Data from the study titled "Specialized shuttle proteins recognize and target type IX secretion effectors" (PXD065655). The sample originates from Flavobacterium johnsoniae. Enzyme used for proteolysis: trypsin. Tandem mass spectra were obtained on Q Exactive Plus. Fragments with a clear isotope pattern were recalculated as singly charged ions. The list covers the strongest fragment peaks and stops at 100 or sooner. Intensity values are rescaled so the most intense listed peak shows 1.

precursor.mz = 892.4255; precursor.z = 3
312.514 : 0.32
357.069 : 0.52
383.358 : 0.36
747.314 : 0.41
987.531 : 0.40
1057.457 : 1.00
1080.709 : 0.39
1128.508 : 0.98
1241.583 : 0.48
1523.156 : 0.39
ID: TSSYATGPANLGNSLIAYFNEND[Carbamidomethyl]AK
How sure: doubtful, 20%
Alternatives: TSSYATGPANLGNSLIAYFNE[Carbamidomethyl]NDAK [doubtful, 15%]; anything else [leaning, 65%]
The site of the modification is ambiguous.
Annotated peaks, taking the likeliest candidate: {"747.314": "y6", "1057.457": "y8", "1128.508": "y9", "1241.583": "y10"}